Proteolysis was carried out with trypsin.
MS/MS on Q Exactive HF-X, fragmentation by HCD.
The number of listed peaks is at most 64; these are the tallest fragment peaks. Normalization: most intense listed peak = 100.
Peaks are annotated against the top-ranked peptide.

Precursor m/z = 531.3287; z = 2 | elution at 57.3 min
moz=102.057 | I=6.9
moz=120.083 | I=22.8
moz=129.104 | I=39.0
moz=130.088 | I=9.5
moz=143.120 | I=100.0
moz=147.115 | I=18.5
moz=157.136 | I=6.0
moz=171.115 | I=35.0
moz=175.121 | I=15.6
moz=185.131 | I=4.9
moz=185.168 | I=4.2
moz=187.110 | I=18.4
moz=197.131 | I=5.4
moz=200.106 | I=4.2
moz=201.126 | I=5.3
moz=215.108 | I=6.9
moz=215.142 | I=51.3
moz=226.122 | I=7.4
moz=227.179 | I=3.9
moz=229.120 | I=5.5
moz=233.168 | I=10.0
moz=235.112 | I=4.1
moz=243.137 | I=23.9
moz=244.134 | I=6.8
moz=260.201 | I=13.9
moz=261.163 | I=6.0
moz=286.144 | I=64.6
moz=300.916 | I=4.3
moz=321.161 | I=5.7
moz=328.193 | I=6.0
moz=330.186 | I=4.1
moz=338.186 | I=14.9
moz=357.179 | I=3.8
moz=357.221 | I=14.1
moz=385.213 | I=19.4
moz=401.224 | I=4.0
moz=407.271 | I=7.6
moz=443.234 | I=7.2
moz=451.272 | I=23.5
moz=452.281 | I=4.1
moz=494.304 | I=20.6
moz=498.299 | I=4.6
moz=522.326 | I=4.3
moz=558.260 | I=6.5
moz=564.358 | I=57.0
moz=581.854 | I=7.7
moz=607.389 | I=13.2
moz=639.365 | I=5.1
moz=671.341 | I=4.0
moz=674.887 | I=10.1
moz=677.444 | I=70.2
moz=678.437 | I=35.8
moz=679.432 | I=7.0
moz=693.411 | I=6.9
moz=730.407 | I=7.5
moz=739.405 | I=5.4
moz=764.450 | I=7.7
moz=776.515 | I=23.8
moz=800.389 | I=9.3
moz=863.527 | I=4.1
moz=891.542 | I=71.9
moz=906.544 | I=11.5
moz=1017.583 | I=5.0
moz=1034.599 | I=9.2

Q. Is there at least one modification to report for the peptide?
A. None to report.

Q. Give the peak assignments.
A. 175.12 is y1+; 338.19 is y2+; 451.27 is y3+; 564.36 is y4+; 677.44 is y5+; 776.52 is y6+; 891.54 is y7+; 171.12 is b2+; 286.14 is b3+; 385.21 is b4+; 498.30 is b5+; 321.16 is y2-NH3+; 494.30 is y8-NH3++; 143.12 is a2+; 522.33 is precursor-H2O++; 187.11 is int DV-CO; 201.13 is int ID-CO; 215.11 is int DV; 227.18 is int IL; 229.12 is int ID; 328.19 is int IDV

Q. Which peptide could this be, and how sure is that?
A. GIDVILLYR
Confidence: firm, 99%